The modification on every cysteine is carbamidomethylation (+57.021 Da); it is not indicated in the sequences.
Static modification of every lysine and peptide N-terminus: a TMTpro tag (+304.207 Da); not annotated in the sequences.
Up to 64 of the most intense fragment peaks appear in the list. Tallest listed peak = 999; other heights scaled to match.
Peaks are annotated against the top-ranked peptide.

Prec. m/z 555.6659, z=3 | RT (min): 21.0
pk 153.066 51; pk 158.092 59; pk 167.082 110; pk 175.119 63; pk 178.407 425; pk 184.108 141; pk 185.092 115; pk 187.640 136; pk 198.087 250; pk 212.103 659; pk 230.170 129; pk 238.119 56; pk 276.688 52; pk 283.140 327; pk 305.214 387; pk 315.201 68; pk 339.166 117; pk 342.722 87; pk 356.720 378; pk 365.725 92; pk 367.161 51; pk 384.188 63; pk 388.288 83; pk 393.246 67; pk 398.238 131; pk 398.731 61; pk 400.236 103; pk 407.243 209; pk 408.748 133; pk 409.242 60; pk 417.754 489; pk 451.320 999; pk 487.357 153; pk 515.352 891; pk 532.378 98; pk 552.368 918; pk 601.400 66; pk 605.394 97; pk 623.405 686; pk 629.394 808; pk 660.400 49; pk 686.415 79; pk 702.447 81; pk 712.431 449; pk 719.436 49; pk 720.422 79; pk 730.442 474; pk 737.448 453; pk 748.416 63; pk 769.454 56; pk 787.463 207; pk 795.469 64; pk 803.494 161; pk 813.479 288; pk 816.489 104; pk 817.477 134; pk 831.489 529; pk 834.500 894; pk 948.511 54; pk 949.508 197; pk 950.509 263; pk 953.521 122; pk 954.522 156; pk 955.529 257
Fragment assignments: y1 +K = 451.320 | y2 +T = 552.368 | y2 2+ = 276.688 | y3 +A = 623.405 | y4 +N = 737.448 | y5 +P = 834.500 | y5 2+ = 417.754 | b2 +PL = 515.352 | b3 +N = 629.394 | b4 +T = 730.442 | b5 +T = 831.489 | y3-H2O = 605.394 | y4-H2O = 719.436 | y4-NH3 = 720.422 | y5-H2O = 816.489 | y5-NH3 = 817.477 | y5-H2O 2+ = 408.748 | y5-NH3 2+ = 409.242 | b4-H2O = 712.431 | b5-H2O = 813.479 | a2 = 487.357 | a3 = 601.400 | a4 = 702.447 | a5 = 803.494 | PN-CO internal = 184.108 | PN internal = 212.103 | PNA internal = 283.140 | TPNA internal = 384.188 | whole tag = 305.214
Interpretation: PLNTTPNATK
Probability correct: 0.99
Alternative assignments: none
Theoretical neutral mass: 1663.9754 Da
Cleavages seen: 8 of 9
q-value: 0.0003
Organism: Homo sapiens

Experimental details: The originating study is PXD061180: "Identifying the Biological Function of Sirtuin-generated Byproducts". Sample from Homo sapiens. The sample: strain: HCT116; material: cell lysate; extract: soluble fraction after 48-58 °C heat gradient; multiplexed treatments: water control, O-acetyl-ADP-ribose, ADP-ribose, nicotinamide, NAD, AMP (1 mM each). Proteolytic enzyme: trypsin. Fragment spectra were generated by HCD and measured on Orbitrap Fusion Lumos.